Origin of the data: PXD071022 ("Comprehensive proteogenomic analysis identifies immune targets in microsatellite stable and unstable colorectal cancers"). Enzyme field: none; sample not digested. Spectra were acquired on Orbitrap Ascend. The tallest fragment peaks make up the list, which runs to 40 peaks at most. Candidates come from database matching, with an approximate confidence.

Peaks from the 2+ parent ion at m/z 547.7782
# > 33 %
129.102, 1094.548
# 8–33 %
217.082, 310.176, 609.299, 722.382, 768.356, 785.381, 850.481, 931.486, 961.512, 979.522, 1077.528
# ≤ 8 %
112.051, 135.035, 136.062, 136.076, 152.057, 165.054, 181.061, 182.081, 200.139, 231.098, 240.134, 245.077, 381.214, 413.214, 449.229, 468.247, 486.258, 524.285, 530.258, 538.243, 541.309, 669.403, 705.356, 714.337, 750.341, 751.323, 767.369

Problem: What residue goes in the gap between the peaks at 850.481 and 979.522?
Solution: That is a gap of 129.041, so it matches glutamate (E) (residue mass 129.043).

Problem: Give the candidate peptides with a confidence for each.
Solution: DEKLNNAKY [almost certain]

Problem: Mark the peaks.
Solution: y1+ (182.081) | y2+ (310.176) | y3+ (381.214) | y5+ (609.299) | y6+ (722.382) | y7+ (850.481) | y8+ (979.522) | b2+ (245.077) | b4+ (486.258) | b6+ (714.337) | b7+ (785.381) | y6-NH3+ (705.356) | y8-H2O+ (961.512) | b4-H2O+ (468.247) | b7-H2O+ (767.369) | b7-NH3+ (768.356) | a2+ (217.082) | prec+ (1094.548) | int. AK (200.139) | int. LNNA (413.214) | imm Y (136.076)

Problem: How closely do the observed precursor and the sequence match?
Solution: Calculated m/z: 547.7775; error: +1.3 ppm.